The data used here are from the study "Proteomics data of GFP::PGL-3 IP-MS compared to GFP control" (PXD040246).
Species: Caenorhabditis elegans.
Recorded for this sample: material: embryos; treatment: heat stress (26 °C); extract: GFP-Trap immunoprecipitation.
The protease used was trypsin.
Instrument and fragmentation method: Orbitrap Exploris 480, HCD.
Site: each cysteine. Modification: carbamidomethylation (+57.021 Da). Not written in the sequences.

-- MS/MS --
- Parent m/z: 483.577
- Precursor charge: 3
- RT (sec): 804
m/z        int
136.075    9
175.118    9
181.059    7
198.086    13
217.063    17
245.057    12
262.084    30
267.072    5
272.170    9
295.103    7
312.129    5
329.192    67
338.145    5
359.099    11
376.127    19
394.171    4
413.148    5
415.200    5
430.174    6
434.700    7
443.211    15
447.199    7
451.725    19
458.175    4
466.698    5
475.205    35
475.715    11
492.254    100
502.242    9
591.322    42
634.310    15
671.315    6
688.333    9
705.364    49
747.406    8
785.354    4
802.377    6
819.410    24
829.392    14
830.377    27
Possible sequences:
* QQVM[Oxidation]QAIDESKR, 90%
Molecular formula: C58H101N19O22S
Theoretical neutral mass: 1447.7089 Da
Intensity explained: 5%
Cleavages seen: 3 of 11
Order not shown by the fragments: Q1-A6, D8-K11
Assigned peaks: 175.118 y(1) | 634.310 y(5) | 747.406 y(6)